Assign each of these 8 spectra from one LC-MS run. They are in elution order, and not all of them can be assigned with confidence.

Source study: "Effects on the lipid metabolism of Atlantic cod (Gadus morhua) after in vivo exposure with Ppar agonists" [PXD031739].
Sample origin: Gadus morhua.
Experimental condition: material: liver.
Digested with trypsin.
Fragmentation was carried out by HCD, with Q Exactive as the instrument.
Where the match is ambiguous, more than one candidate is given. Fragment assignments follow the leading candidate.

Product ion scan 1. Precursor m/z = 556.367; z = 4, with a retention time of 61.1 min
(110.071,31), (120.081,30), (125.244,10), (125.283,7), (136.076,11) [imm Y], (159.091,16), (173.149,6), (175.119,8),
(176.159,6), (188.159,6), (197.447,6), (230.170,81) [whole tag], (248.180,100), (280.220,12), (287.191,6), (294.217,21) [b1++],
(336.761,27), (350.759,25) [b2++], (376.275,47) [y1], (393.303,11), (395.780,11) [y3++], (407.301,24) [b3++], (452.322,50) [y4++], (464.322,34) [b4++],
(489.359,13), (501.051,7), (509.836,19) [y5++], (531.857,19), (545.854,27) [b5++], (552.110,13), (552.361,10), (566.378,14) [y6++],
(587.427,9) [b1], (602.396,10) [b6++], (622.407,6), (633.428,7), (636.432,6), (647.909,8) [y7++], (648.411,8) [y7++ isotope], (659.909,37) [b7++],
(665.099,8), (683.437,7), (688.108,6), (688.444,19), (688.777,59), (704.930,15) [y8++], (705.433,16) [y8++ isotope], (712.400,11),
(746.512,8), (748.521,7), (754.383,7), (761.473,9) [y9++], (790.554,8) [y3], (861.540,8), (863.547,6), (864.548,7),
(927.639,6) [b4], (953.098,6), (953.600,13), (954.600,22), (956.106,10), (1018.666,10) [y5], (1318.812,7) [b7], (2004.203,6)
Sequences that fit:
* [+229.1629]-K[+229.1629]ILNYIDIGK[+229.1629]K[+229.1629] picked at isotope +1 99%
Backbone bonds with an ion: 9 of 10 | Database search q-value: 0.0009 | From protein: Aldehyde dehydrogenase, mitochondrial-like (LOC115554282, A0A8C5AY54) | Protein's organism: Gadus morhua | Neutral mass: 2221.439 Da (M+1 peak)

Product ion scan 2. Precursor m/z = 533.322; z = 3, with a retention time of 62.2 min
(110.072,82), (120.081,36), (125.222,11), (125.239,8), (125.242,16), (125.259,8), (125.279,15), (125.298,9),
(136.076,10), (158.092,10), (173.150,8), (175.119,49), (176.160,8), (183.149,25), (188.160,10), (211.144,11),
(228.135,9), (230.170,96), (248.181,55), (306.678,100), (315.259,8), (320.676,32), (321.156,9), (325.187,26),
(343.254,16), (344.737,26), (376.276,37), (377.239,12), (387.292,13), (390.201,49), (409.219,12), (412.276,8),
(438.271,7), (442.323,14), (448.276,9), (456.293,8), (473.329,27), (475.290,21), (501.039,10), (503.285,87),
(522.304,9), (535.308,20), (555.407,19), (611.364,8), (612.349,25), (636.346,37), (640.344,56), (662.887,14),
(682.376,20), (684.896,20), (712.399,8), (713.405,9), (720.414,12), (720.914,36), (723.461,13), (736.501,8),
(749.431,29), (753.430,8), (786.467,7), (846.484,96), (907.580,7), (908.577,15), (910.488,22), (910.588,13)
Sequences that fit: not identified
Neutral mass: 1596.944 Da

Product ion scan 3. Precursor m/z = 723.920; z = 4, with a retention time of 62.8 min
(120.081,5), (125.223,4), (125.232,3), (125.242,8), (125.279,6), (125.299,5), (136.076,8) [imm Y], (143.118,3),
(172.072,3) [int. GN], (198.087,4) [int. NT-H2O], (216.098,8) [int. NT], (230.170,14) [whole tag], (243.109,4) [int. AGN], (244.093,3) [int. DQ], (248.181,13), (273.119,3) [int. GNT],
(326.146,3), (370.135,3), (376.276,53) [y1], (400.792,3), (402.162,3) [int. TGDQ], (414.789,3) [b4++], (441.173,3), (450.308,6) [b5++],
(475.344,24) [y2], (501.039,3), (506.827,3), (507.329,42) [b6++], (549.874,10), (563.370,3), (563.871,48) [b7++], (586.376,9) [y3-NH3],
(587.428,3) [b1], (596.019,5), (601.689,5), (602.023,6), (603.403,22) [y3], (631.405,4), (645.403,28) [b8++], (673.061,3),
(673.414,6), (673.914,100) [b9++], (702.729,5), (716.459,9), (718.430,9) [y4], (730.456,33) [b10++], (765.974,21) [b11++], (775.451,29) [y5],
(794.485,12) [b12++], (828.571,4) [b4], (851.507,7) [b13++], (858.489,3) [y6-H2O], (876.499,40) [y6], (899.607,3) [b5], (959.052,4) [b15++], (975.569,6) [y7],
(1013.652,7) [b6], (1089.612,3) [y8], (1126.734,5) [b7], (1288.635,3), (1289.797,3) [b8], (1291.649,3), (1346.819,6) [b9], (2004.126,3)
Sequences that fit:
* [+229.1629]-K[+229.1629]AGIANLYGIAGNTNVTGDQVK[+229.1629] picked at isotope +1 99%
Backbone bonds with an ion: 19 of 21 | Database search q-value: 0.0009 | From protein: Fructose-1,6-bisphosphatase 1 (fbp1b, A0A8C4Z721) | Protein's organism: Gadus morhua | Neutral mass: 2891.651 Da (M+1 peak)

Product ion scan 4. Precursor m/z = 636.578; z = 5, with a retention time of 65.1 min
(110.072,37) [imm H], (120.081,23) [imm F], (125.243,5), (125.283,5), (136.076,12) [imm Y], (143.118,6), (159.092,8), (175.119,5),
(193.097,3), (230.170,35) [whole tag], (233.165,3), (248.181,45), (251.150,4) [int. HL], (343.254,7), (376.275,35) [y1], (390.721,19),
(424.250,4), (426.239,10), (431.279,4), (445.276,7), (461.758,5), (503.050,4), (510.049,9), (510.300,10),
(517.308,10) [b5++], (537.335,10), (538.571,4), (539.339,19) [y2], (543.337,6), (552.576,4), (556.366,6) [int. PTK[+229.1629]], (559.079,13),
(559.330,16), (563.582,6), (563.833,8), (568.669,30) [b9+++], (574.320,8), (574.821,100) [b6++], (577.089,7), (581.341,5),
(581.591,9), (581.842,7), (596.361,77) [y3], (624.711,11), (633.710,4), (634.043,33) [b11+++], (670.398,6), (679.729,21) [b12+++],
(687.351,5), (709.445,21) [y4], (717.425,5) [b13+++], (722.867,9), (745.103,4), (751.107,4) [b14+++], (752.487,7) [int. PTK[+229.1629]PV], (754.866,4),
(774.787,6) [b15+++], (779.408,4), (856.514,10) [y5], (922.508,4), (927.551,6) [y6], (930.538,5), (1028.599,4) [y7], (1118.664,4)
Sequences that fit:
* [+229.1629]-SFPK[+229.1629]DDPTK[+229.1629]PVHLTAFLGYK[+229.1629] picked at isotope +1 99%
Backbone bonds with an ion: 12 of 19 | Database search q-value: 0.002 | From protein: Large ribosomal subunit protein uL3 (rpl3, A0A8C5CP99) | Protein's organism: Gadus morhua | Neutral mass: 3177.854 Da (M+1 peak)

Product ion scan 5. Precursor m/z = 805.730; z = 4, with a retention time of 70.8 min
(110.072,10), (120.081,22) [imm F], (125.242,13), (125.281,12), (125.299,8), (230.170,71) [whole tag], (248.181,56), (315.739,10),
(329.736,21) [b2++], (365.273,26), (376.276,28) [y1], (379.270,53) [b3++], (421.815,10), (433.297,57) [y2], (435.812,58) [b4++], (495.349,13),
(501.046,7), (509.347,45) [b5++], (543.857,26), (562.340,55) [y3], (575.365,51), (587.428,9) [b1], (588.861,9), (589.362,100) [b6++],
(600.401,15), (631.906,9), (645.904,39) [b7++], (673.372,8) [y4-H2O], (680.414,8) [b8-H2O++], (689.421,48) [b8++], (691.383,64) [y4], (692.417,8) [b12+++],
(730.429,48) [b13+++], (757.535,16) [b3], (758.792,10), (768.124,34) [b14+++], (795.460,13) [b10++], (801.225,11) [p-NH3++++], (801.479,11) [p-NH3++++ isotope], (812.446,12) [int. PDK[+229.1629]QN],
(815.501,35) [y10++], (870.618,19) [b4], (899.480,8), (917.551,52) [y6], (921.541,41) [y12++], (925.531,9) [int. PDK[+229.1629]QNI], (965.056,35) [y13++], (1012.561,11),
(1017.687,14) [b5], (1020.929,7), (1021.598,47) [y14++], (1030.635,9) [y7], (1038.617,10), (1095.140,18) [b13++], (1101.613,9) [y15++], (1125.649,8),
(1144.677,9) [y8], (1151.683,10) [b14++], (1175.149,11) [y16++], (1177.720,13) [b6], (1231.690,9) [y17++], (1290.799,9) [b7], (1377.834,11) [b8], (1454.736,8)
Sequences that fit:
* [+229.1629]-K[+229.1629]AVLFC[+57.0215]ISPDK[+229.1629]QNIILEEGK[+229.1629] picked at isotope +1 99%
Backbone bonds with an ion: 16 of 19 | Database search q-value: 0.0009 | Neutral mass: 3218.891 Da (M+1 peak)

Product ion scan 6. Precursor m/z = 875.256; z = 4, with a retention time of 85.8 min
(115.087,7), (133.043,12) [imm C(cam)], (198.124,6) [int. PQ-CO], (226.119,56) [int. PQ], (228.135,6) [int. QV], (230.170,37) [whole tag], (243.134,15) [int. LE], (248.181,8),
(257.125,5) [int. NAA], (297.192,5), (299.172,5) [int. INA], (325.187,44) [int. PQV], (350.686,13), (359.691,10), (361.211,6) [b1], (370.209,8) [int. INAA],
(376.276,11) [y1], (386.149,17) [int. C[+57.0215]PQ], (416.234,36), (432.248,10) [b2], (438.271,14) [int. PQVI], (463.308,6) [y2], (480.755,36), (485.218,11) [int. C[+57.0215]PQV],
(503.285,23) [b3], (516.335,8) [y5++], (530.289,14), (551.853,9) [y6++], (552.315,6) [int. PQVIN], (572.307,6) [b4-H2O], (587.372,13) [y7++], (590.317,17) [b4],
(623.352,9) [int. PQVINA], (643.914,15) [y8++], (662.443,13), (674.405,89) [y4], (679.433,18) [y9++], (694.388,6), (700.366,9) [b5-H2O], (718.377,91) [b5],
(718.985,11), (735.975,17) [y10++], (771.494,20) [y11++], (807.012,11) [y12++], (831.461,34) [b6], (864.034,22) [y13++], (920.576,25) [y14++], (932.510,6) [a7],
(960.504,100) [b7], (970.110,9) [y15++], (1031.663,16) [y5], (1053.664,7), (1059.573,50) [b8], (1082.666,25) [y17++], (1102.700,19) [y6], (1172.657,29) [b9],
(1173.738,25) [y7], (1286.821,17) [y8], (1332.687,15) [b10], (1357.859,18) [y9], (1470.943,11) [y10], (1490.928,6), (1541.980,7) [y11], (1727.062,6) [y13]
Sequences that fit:
* [+229.1629]-MAASQLEVLC[+57.0215]PQVINAALALAAK[+229.1629]PNSK[+229.1629] picked at isotope +2 99%
Backbone bonds with an ion: 24 of 26 | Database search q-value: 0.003 | From protein: Catenin alpha-1 (ctnna1, A0A8C5A7K3) | Protein's organism: Gadus morhua | Neutral mass: 3496.995 Da (M+2 peak)

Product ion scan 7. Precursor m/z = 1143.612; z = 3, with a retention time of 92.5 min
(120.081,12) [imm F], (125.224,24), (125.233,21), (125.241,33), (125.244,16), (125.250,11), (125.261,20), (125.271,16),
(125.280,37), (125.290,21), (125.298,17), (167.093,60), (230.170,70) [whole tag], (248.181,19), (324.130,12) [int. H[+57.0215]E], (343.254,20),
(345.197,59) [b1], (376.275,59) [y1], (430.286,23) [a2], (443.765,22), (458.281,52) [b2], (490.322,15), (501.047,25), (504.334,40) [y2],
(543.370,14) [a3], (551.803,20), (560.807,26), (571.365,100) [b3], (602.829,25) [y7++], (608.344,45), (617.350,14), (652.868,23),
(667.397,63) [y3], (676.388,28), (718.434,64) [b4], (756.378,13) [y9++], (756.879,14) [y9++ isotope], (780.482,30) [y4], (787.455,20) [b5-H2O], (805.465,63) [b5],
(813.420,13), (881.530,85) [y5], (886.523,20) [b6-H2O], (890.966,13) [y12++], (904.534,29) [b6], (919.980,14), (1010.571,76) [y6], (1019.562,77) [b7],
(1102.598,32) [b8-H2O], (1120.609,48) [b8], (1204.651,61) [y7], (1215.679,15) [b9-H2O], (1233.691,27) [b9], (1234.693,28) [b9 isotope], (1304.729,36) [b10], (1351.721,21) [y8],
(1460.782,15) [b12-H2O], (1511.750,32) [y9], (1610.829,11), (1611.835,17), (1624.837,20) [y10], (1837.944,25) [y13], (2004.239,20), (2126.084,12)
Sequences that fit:
* [+229.1629]-DLLFSVDTLASSIGGVIC[+57.0215]FH[+57.0215]ETLYQK[+229.1629] 90%
Backbone bonds with an ion: 22 of 25 | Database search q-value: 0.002 | From protein: Fructose-bisphosphate aldolase (aldob, A0A8C5BGC0) | Protein's organism: Gadus morhua | Neutral mass: 3427.814 Da

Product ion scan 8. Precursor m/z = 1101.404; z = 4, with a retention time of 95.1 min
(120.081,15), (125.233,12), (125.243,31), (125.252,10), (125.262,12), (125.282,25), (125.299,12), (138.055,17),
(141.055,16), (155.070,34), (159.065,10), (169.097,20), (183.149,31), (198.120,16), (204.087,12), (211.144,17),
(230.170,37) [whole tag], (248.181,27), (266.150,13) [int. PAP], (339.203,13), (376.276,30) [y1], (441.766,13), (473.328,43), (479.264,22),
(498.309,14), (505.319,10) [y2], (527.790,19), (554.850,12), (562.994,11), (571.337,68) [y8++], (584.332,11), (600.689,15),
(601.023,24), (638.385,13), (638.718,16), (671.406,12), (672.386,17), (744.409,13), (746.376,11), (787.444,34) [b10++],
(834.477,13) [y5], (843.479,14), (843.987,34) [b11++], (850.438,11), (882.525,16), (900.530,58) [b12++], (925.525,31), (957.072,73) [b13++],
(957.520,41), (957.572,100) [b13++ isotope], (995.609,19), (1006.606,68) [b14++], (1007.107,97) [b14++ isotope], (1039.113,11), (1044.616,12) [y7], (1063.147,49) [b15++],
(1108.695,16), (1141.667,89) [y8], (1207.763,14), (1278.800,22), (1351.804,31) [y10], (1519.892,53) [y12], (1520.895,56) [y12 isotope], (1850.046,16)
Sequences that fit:
* [+229.1629]-QLASELTEK[+229.1629]DLLLVLISGGGSALLPAPIPPISLEEK[+229.1629] picked at isotope +3 90%
Backbone bonds with an ion: 13 of 35 | From protein: Glycerate kinase (glyctk, A0A8C5BN82) | Protein's organism: Gadus morhua | Neutral mass: 4401.587 Da (M+3 peak)